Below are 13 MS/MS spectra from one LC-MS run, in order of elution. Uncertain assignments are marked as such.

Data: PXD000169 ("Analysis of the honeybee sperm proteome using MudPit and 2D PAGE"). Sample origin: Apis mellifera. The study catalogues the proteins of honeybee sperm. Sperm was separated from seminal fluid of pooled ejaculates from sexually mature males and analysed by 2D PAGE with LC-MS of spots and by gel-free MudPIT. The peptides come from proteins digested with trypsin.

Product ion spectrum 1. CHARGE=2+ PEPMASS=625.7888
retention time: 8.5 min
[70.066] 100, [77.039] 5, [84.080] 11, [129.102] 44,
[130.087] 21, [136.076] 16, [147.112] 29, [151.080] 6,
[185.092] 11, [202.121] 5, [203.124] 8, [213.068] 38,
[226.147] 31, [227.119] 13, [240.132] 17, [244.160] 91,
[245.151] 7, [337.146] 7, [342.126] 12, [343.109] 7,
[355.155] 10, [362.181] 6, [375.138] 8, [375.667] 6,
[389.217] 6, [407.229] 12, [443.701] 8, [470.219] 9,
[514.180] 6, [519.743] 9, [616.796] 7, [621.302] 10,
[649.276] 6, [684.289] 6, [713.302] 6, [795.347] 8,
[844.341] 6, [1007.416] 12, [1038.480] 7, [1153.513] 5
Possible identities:
1) PDEKNEMYPK - almost certain, 99%
Interpreted peaks: 147.112 = y1 | 244.160 = y2 | 407.229 = y3 | 1038.480 = y8 | 519.743 = y8 2+ | 1153.513 = y9 | 342.126 = b3 | 470.219 = b4 | 713.302 = b6 | 844.341 = b7 | 1007.416 = b8 | 129.102 = y1-H2O | 130.087 = y1-NH3 | 389.217 = y3-H2O | 185.092 = a2 | 70.066 = immonium P | 84.080 = immonium K-NH3 | 136.076 = immonium Y

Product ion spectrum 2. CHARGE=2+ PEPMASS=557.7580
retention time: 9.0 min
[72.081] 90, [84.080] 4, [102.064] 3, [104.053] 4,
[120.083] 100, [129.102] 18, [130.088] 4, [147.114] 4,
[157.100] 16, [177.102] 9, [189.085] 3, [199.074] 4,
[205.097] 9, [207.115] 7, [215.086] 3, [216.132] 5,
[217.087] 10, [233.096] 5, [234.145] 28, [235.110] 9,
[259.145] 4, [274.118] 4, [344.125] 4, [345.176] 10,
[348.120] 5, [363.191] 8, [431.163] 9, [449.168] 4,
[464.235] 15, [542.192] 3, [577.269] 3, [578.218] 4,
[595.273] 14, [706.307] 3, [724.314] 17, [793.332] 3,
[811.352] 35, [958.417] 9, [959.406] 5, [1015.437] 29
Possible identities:
1) VGFSEMTESK - almost certain, 99%
Interpreted peaks: 147.114 = y1 | 234.145 = y2 | 363.191 = y3 | 464.235 = y4 | 595.273 = y5 | 724.314 = y6 | 811.352 = y7 | 958.417 = y8 | 1015.437 = y9 | 157.100 = b2 | 130.088 = y1-NH3 | 216.132 = y2-H2O | 345.176 = y3-H2O | 577.269 = y5-H2O | 706.307 = y6-H2O | 793.332 = y7-H2O | 129.102 = a2 | 177.102 = internal GF-CO | 205.097 = internal GF | 207.115 = internal FS-CO | 215.086 = internal MT-H2O | 233.096 = internal MT | 235.110 = internal FS | 348.120 = internal SEM | 449.168 = internal SEMT | 72.081 = immonium V | 84.080 = immonium K-NH3 | 104.053 = immonium M | 120.083 = immonium F | 959.406 = y8 isotope

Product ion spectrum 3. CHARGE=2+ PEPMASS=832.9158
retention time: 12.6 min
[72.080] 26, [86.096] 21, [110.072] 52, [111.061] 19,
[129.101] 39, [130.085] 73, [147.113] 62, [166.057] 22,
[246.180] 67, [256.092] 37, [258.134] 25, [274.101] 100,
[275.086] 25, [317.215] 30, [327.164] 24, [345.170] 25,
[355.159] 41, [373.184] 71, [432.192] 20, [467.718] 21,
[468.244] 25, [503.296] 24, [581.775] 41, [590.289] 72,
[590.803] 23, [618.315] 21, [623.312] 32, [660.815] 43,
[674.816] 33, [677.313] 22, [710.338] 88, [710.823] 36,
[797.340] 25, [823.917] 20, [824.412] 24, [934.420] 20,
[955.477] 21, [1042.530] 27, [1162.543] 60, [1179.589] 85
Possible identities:
1) GDTVIHSSHIDWAVK - highly likely, 90%
Interpreted peaks: 147.113 = y1 | 246.180 = y2 | 317.215 = y3 | 503.296 = y4 | 618.315 = y5 | 955.477 = y8 | 1042.530 = y9 | 1179.589 = y10 | 590.289 = y10 2+ | 274.101 = b3 | 623.312 = b6 | 710.338 = b7 | 934.420 = b9 | 467.718 = b9 2+ | 1162.543 = b11 | 581.775 = b11 2+ | 674.816 = b12 2+ | 129.101 = y1-H2O | 130.085 = y1-NH3 | 256.092 = b3-H2O | 355.159 = b4-H2O | 468.244 = b5-H2O | 823.917 = parent-H2O 2+ | 824.412 = parent-NH3 2+ | 72.080 = immonium V | 86.096 = immonium L/I | 110.072 = immonium H

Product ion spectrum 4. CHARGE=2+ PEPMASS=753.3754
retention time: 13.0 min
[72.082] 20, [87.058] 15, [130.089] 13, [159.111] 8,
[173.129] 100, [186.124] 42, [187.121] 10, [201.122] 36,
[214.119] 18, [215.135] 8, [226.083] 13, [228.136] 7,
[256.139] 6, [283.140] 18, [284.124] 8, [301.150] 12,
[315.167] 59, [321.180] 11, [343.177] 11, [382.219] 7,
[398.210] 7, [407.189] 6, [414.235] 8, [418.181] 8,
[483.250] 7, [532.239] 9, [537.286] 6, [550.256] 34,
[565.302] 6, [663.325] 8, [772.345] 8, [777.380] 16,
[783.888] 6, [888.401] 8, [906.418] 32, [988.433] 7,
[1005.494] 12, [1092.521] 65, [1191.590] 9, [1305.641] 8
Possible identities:
1) SINVSVENINDSSK - almost certain, 99%
Interpreted peaks: 321.180 = y3 | 550.256 = y5 | 663.325 = y6 | 777.380 = y7 | 906.418 = y8 | 1005.494 = y9 | 1092.521 = y10 | 1191.590 = y11 | 1305.641 = y12 | 201.122 = b2 | 315.167 = b3 | 414.235 = b4 | 130.089 = y1-NH3 | 532.239 = y5-H2O | 888.401 = y8-H2O | 483.250 = b5-H2O | 173.129 = a2 | 186.124 = internal NV-CO | 214.119 = internal NV | 228.136 = internal IN | 283.140 = internal NVS-H2O | 301.150 = internal NVS | 72.082 = immonium V | 87.058 = immonium N

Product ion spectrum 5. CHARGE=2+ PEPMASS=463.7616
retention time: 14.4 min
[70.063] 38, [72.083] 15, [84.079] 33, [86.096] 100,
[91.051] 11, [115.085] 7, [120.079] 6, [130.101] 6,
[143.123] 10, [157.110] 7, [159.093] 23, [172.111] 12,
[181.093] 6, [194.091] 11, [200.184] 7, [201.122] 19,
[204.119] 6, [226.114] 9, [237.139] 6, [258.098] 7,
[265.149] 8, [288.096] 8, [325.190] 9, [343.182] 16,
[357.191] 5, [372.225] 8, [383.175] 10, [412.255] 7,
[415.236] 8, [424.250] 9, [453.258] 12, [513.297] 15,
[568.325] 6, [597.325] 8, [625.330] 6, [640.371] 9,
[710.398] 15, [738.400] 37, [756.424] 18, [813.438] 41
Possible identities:
1) IGWRPGAIG - almost certain, 99%
Interpreted peaks: 756.424 = y7 | 813.438 = y8 | 357.191 = b3 | 513.297 = b4 | 738.400 = b7 | 325.190 = b6-H2O 2+ | 143.123 = a2 | 70.063 = immonium P | 86.096 = immonium L/I | 159.093 = immonium W

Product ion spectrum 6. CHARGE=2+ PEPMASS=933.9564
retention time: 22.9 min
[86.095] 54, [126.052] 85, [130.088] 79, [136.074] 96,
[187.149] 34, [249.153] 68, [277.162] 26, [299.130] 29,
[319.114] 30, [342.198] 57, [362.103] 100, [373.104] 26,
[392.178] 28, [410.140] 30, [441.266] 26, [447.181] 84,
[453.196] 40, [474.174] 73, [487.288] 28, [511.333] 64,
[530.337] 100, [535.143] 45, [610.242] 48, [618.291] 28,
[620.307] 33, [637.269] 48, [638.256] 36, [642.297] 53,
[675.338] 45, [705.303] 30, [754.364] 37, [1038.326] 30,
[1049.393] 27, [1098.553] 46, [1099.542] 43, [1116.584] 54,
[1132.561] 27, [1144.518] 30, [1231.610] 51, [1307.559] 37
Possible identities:
1) IDDMYIQDETLAQAIK - about even, 60%
Interpreted peaks: 530.337 = y5 | 1116.584 = y10 | 638.256 = b5 | 130.088 = y1-NH3 | 1098.553 = y10-H2O | 1099.542 = y10-NH3 | 362.103 = internal DDM | 410.140 = internal DMY | 86.095 = immonium L/I | 136.074 = immonium Y

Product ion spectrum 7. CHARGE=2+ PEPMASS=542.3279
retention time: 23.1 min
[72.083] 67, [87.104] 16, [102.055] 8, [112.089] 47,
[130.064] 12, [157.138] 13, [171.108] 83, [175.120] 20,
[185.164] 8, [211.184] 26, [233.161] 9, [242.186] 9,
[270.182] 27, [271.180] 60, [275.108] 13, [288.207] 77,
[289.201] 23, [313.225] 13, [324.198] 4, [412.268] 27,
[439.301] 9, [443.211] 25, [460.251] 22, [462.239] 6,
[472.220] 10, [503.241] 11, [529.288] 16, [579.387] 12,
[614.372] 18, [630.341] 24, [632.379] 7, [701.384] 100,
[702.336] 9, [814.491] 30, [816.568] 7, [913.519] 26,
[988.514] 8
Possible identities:
1) GLVIAGIGDLR - almost certain, 99%
Interpreted peaks: 175.120 = y1 | 288.207 = y2 | 460.251 = y4 | 630.341 = y6 | 701.384 = y7 | 814.491 = y8 | 913.519 = y9 | 171.108 = b2 | 270.182 = b3 | 271.180 = y2-NH3 | 443.211 = y4-NH3 | 242.186 = a3 | 72.083 = immonium V | 112.089 = immonium R-NH3

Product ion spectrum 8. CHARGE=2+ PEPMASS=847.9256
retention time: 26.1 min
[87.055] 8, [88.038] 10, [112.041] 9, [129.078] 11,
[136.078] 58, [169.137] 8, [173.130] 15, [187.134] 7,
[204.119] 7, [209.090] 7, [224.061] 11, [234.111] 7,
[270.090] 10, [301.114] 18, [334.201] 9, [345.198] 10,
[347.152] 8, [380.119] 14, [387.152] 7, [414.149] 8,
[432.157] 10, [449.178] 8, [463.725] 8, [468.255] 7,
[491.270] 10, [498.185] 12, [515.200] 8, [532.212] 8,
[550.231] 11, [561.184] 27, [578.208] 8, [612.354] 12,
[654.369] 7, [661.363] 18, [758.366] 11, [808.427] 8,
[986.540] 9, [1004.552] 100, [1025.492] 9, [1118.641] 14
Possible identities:
1) YNGNEIPVFGLGTWK - highly likely, 90%
Interpreted peaks: 491.270 = y4 | 661.363 = y6 | 808.427 = y7 | 1004.552 = y9 | 449.178 = b4 | 578.208 = b5 | 986.540 = y9-H2O | 432.157 = b4-NH3 | 561.184 = b5-NH3 | 550.231 = a5 | 301.114 = internal GNE | 87.055 = immonium N | 136.078 = immonium Y

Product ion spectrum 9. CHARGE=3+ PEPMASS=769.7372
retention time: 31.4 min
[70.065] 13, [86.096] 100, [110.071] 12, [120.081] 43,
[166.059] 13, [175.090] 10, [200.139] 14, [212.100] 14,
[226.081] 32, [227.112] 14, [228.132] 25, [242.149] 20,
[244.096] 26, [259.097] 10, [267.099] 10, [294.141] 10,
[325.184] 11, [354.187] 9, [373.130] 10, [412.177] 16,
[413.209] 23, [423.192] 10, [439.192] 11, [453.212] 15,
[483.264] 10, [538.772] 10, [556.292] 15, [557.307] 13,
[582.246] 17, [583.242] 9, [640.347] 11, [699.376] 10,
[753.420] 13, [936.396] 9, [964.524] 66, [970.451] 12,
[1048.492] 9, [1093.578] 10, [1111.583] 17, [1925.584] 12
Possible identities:
1) ENLNEELQILFPNINIHEK - highly likely, 90%
Interpreted peaks: 413.209 = y3 | 640.347 = y5 | 753.420 = y6 | 964.524 = y8 | 1111.583 = y9 | 556.292 = y9 2+ | 244.096 = b2 | 970.451 = b8 | 1093.578 = y9-H2O | 226.081 = b2-H2O | 453.212 = b4-H2O | 582.246 = b5-H2O | 583.242 = b5-NH3 | 200.139 = internal NL-CO | 212.100 = internal PN | 228.132 = internal NL | 242.149 = internal LQ | 259.097 = internal EE | 325.184 = internal PNI | 373.130 = internal NEE | 70.065 = immonium P | 86.096 = immonium L/I | 110.071 = immonium H | 120.081 = immonium F

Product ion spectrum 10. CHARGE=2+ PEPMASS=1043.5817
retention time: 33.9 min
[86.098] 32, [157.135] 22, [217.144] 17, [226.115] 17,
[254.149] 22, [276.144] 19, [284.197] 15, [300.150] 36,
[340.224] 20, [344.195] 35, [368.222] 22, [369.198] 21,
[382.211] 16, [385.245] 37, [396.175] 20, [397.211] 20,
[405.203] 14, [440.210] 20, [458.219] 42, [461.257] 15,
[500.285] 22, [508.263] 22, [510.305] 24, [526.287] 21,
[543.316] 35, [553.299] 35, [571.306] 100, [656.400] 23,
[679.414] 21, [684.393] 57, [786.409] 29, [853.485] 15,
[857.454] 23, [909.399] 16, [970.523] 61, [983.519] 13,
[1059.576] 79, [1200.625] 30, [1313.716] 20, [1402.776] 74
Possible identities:
1) IADITGLPFVPVANKFEALA - about even, 60%
Interpreted peaks: 1059.576 = y10 | 1402.776 = y13 | 300.150 = b3 | 571.306 = b6 | 684.393 = b7 | 553.299 = b6-H2O | 157.135 = a2 | 543.316 = a6 | 656.400 = a7 | 344.195 = internal PFV | 382.211 = internal PVAN | 385.245 = internal ITGL | 510.305 = internal PVANK | 86.098 = immonium L/I

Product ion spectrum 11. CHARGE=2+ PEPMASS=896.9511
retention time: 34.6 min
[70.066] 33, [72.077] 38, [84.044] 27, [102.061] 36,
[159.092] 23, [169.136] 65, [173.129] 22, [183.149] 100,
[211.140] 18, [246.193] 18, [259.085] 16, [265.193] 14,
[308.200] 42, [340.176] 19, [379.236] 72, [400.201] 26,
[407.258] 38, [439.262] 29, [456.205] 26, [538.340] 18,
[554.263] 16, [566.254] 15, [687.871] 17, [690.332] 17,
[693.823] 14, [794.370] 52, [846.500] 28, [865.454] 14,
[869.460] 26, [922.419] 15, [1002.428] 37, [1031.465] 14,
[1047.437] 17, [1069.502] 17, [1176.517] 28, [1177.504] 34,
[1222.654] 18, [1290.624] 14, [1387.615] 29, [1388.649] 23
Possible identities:
1) PLPVPLEEDIAWEER - more likely than not, 80%
Interpreted peaks: 690.332 = y5 | 1047.437 = y8 | 1176.517 = y9 | 693.823 = y11 2+ | 211.140 = b2 | 308.200 = b3 | 407.258 = b4 | 183.149 = a2 | 70.066 = immonium P | 84.044 = immonium E-H2O | 159.092 = immonium W | 1177.504 = y9 isotope

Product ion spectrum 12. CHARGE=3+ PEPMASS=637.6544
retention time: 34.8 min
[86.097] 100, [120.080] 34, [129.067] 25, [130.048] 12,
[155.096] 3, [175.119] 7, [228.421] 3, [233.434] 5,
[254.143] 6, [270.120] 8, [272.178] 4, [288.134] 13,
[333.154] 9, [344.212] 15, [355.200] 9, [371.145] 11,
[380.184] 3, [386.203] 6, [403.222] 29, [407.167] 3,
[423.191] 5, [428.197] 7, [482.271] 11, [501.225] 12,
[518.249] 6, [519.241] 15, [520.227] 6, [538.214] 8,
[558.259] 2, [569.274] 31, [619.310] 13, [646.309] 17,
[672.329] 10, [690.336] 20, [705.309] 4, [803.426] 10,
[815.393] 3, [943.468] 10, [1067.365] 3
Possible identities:
1) GAFGEGTLLDFIATDIDR - highly likely, 90%
Interpreted peaks: 175.119 = y1 | 403.222 = y3 | 518.249 = y4 | 619.310 = y5 | 690.336 = y6 | 803.426 = y7 | 129.067 = b2 | 333.154 = b4 | 386.203 = y3-NH3 | 672.329 = y6-H2O | 501.225 = b6-H2O | 943.468 = b10-H2O | 86.097 = immonium L/I | 120.080 = immonium F

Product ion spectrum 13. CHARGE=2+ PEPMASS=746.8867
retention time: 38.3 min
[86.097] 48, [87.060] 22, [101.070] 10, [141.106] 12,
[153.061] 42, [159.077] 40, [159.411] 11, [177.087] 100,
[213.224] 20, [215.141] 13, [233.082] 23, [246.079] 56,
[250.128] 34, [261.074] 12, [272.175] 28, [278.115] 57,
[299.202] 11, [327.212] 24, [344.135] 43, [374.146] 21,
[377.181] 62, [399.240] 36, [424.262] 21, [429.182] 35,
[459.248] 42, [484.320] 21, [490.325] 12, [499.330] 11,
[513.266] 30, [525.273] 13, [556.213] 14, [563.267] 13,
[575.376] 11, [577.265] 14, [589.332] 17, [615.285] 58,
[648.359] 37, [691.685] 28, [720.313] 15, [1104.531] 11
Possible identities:
1) YNVLWIADEVLTG - highly likely, 90%
Interpreted peaks: 177.087 = y2 | 278.115 = b2 | 377.181 = b3 | 1104.531 = b9 | 159.077 = y2-H2O | 615.285 = y6-H2O | 250.128 = a2 | 399.240 = internal VLW | 86.097 = immonium L/I